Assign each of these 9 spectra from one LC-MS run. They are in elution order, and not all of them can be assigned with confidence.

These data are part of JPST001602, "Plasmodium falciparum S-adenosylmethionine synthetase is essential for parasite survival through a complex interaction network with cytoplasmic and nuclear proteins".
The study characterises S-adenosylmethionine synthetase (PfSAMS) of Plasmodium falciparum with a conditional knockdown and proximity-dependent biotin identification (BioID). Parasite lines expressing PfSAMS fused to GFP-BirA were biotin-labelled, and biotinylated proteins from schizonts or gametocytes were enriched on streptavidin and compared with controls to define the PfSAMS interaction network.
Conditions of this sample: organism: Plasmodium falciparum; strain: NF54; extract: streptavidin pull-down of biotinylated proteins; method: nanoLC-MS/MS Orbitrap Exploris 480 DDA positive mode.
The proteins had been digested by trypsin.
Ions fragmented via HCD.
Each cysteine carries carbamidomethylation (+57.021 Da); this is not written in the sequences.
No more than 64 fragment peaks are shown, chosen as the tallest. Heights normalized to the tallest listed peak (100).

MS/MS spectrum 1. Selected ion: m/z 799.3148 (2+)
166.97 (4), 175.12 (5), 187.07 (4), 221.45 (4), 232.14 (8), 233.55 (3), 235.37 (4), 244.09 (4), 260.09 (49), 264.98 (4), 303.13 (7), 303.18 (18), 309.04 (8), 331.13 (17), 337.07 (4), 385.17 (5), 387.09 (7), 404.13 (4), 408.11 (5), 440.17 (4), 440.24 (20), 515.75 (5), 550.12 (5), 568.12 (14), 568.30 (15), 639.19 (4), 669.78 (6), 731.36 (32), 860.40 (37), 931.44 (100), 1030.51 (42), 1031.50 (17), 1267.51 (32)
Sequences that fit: no reliable match

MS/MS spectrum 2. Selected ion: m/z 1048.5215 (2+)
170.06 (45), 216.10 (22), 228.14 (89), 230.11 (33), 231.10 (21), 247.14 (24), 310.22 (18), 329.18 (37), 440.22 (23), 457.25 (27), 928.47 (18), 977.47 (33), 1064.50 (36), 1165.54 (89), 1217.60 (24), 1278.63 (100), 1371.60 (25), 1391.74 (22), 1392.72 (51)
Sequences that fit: not identified

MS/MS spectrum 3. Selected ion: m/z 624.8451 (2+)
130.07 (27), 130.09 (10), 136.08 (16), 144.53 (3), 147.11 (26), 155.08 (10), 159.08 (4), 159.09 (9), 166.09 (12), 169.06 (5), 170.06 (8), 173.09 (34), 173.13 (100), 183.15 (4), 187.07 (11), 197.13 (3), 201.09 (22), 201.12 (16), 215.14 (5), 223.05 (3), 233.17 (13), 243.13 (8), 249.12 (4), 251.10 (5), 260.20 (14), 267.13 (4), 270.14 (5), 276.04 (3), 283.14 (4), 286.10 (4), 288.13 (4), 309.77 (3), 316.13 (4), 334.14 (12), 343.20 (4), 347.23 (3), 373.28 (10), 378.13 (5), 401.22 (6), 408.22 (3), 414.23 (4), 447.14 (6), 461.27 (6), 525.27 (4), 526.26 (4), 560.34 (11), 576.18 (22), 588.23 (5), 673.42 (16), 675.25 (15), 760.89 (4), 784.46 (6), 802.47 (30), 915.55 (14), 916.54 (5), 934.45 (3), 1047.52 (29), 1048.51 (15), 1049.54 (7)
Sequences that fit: unknown

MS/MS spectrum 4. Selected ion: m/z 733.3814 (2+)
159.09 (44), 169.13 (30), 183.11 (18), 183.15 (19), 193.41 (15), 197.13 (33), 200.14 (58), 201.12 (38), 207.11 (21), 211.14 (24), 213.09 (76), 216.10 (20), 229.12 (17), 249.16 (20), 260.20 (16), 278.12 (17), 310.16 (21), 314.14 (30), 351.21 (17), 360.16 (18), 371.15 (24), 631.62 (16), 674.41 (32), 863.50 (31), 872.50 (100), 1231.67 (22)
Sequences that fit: unknown

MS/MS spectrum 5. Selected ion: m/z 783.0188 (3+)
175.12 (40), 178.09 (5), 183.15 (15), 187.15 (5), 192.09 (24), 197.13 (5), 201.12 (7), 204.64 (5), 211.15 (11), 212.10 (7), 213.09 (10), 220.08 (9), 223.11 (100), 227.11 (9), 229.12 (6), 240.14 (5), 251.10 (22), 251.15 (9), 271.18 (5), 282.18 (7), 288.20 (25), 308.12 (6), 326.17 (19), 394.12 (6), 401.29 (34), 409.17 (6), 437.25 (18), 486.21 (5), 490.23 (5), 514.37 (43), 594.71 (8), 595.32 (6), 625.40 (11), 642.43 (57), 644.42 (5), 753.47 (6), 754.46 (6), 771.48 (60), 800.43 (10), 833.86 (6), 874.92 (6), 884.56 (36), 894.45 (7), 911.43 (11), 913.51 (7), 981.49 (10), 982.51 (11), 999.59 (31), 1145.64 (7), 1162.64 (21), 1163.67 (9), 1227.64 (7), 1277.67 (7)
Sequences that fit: no reliable match

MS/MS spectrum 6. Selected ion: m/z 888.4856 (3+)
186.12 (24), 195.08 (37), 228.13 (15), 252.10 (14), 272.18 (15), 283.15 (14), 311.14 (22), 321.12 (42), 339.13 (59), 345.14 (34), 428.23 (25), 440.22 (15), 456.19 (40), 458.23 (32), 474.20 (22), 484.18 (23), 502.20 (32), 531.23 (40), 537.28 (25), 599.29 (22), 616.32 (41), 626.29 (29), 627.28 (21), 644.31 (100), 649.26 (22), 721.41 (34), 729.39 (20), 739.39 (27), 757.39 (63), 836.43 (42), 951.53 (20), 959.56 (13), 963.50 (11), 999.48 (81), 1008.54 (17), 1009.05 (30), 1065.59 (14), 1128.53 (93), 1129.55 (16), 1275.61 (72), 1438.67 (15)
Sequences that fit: unidentified

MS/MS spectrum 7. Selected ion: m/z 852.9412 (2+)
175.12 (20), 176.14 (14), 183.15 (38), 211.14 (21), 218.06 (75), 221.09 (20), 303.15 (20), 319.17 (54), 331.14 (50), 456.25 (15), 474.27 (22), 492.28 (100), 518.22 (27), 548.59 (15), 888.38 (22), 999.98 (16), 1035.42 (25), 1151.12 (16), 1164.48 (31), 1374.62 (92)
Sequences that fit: no confident match

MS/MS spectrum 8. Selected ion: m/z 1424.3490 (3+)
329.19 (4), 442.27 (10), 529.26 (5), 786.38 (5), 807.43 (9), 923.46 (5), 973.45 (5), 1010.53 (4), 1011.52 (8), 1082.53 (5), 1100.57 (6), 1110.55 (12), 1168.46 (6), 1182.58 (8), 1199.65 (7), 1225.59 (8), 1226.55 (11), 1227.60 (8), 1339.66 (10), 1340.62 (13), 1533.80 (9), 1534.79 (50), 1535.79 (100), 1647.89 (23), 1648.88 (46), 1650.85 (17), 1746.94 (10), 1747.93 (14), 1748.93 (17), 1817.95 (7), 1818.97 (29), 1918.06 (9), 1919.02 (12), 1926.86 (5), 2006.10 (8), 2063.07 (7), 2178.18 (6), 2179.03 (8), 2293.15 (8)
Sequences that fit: no confident match

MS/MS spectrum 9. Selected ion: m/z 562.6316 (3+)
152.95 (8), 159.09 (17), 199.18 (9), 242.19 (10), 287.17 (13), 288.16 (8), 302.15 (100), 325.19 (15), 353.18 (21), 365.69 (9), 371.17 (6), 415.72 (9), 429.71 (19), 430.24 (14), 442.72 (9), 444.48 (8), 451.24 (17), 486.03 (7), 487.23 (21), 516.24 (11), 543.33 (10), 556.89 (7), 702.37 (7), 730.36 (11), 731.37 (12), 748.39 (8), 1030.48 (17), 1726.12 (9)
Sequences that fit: no peptide assigned